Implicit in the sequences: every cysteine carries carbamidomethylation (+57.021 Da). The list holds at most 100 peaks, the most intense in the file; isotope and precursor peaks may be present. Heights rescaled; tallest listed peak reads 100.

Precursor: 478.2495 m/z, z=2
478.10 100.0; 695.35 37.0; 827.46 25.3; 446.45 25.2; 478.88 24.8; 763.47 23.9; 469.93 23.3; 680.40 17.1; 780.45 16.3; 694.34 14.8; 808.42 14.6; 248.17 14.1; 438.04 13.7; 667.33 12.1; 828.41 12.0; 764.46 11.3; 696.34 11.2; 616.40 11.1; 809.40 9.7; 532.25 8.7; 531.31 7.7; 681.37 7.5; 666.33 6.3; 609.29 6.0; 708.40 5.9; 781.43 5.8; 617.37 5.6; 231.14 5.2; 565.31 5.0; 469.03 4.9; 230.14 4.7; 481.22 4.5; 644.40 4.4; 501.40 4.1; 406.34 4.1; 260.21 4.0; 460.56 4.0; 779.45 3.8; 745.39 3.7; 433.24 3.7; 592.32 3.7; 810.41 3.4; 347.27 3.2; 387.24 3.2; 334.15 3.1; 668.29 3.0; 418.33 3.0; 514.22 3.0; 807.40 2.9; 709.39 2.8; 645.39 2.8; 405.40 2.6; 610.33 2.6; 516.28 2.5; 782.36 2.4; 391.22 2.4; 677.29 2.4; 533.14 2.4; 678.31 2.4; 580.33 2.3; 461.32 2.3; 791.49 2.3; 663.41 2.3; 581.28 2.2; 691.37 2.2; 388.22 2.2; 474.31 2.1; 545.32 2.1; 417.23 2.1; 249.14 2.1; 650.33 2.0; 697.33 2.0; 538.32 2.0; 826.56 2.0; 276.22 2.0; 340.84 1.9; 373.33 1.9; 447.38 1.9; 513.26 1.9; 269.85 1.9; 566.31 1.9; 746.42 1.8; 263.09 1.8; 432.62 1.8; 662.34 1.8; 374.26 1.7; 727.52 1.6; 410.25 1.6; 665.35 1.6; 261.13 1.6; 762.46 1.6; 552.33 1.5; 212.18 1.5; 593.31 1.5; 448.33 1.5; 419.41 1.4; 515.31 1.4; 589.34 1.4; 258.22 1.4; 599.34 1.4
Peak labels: 230.14 -> y2-H2O+, 231.14 -> y2-NH3+, 248.17 -> y2+ or a2+, 258.22 -> b2-H2O+, 276.22 -> b2+, 347.27 -> y3+, 391.22 -> b3+, 418.33 -> y4+, 538.32 -> b4+, 565.31 -> y5+, 566.31 -> y5+ M+1, 592.32 -> b5-NH3+, 593.31 -> b5-NH3+ M+1, 609.29 -> b5+, 610.33 -> b5+ M+1, 662.34 -> y6-H2O+, 680.40 -> y6+, 681.37 -> y6+ M+1, 691.37 -> b6-NH3+, 708.40 -> b6+, 709.39 -> b6+ M+1, 791.49 -> b7-H2O+, 827.46 -> y7+, 828.41 -> y7+ M+1
Candidates:
1) KFDM(+15.99)AVTK: very high, 99%
Elemental formula: C42H70N10O13S; Calculated monoisotopic mass: 954.4845 Da; Observed mass: 954.484 Da

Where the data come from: The sample: organism: enrichment culture (Acetobacterium wieringae and Comamonas sp.); material: cells; medium: H2/bicarbonate minimal medium; treatment: isoprene; time: 10 days. Enzyme used for proteolysis: trypsin. Fragmentation by HCD; spectra measured on Orbitrap Fusion Lumos. Fragments were measured at unit resolution, so match them within 0.5 m/z.